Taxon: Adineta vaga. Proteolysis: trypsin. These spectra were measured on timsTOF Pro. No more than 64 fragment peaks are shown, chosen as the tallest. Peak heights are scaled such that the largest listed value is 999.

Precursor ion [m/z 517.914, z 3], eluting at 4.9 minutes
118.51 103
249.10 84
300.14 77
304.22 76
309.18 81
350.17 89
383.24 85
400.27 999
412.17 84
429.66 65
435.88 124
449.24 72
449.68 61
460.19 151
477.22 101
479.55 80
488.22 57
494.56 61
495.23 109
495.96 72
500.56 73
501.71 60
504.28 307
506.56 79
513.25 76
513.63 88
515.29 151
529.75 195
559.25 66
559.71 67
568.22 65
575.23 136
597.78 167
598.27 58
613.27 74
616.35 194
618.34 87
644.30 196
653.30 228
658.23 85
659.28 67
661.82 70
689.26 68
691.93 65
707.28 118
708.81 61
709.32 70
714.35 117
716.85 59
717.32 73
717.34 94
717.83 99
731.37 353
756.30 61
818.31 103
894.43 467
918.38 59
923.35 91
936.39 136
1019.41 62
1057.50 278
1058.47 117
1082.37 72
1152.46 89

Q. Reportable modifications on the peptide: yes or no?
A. No, none to report.

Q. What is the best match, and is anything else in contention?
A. TQQHYYDTDPKR - 99%

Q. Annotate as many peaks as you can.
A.
400.27  y3
515.29  y4
616.35  y5
731.37  y6
894.43  y7
1057.50  y8
597.78  y9^2
495.23  b4
936.39  b7
1152.46  b9
383.24  y3-NH3
714.35  y6-NH3
653.30  y10-NH3^2
717.32  y11-NH3^2
477.22  b4-H2O
918.38  b7-H2O
1019.41  b8-H2O
568.22  b9-NH3^2
717.83  y11-NH3^2 M+1

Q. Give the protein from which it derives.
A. Alpha-1,4 glucan phosphorylase (BJG266_LOCUS27800, A0A814AGT9, Adineta steineri), residues 76 to 87 (other genes whose proteins hold it: 6).